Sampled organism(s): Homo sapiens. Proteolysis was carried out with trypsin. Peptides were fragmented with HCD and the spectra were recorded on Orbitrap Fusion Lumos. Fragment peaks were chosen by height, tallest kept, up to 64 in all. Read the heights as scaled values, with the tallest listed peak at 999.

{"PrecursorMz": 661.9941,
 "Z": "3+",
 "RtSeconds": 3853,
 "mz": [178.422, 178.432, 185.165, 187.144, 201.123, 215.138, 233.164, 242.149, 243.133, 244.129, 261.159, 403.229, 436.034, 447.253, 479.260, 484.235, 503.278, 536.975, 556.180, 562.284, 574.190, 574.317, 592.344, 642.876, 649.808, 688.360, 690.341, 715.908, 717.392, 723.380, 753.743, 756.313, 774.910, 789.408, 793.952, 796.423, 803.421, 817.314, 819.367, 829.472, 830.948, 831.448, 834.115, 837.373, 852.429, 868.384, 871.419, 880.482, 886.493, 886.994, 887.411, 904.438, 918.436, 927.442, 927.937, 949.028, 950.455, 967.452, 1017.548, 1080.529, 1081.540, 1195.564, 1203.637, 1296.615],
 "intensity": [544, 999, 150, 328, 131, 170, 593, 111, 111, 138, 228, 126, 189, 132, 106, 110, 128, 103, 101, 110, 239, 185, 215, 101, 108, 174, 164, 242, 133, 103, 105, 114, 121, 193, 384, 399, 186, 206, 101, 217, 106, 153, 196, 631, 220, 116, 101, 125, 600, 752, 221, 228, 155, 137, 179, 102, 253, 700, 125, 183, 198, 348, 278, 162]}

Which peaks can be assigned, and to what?
503.278 y_4, 574.317 y_5 +A, 688.360 y_6 +N, 789.408 y_7 +T, 904.438 y_8 +D, 479.260 b_4, 592.344 b_5 +I, 723.380 b_6 +M, 852.429 b_7 +E, 967.452 b_8 +D, 484.235 b_8^2+, 1080.529 b_9 +L, 1195.564 b_10 +D, 1296.615 b_11 +T, 242.149 y_2-H2O, 243.133 y_2-NH3, 887.411 y_8-NH3, 918.436 b_16-NH3^2+, 185.165 a_2, 1081.540 b_9 13C

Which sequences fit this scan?
VIEHIMEDLDTNADKQL
Match probability: 99%
Not ruled out: none found